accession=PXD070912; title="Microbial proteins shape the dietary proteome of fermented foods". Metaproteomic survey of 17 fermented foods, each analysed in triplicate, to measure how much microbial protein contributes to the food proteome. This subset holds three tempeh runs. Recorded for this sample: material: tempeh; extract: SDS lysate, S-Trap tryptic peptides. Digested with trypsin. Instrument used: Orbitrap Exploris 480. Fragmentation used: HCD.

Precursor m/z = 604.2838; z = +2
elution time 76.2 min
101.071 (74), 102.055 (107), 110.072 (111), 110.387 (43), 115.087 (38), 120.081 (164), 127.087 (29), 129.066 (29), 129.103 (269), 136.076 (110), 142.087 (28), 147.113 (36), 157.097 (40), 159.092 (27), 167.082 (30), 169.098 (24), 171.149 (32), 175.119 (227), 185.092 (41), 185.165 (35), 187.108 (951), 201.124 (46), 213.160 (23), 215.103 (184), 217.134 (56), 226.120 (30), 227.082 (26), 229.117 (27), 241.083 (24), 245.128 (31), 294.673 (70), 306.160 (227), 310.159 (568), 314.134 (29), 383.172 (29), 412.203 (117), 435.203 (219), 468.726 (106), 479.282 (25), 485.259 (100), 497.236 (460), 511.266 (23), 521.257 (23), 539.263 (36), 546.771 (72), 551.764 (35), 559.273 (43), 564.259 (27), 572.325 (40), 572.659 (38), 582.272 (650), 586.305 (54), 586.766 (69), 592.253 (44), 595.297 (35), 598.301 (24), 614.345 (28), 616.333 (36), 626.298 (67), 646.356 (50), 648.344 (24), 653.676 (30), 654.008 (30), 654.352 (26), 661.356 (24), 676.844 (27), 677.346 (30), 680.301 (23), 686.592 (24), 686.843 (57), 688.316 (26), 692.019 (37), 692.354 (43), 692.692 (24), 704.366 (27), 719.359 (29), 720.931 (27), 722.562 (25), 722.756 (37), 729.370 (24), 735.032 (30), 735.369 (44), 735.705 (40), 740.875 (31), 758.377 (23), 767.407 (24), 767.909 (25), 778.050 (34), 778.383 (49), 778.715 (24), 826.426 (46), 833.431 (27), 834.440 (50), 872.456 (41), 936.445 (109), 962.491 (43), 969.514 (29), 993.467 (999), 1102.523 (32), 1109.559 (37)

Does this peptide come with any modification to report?
Yes. What should be reported: biotinylation on K4.

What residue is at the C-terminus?
The residue is arginine (R).

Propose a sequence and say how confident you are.
DVGK[+226.0776]FEMR (90%)

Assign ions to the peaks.
y1 175.12
y2 306.16
y3 435.20
y4 582.27
y5 936.45
y5++ 468.73
y6 993.47
y6++ 497.24
y7++ 546.77
b2 215.10
b4 626.30
y4-H2O 564.26
a2 187.11
a4 598.30
int. VG-CO 129.10
int. VG 157.10
int. GK[+226.0776] 412.20
int. GK[+226.0776]F 559.27
int. GK[+226.0776]FE 688.32
imm E 102.06
imm F 120.08